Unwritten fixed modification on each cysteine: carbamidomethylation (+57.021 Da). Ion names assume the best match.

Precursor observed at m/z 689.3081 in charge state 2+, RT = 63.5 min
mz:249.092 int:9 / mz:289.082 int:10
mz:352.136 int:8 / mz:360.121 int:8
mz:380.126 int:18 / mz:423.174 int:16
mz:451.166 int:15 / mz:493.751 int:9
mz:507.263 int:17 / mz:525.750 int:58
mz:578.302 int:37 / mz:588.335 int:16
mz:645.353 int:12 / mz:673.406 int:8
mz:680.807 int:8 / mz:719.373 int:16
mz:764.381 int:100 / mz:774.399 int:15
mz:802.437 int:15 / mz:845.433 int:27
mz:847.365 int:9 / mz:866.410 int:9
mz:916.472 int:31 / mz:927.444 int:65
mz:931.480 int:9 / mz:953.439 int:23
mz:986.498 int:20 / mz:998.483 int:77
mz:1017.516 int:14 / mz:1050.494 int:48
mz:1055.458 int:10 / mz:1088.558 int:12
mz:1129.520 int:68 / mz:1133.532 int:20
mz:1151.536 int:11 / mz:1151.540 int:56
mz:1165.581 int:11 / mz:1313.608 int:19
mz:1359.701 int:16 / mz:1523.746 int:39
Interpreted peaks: [(507.263, "y4"), (578.302, "y5"), (764.381, "y6"), (927.444, "y7"), (998.483, "y8"), (1129.520, "y9"), (249.092, "b2"), (380.126, "b3"), (451.166, "b4"), (352.136, "a3"), (423.174, "a4")]
Sequences that fit:
  TM[Oxidation]MAYWANFAR [0.99]
Backbone bonds with an ion: 6 of 10; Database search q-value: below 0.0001
Probably co-isolated: ILTPSM[Oxidation]MGDVLGK (2+, m/z 689.36): y6 588.335, y7 719.373, y8 866.410, y9 953.439, y10 1050.494, y11 1151.540

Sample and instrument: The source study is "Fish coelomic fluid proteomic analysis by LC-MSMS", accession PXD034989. The peptides come from proteins digested with trypsin. The mass spectrometer used for acquisition was timsTOF Pro.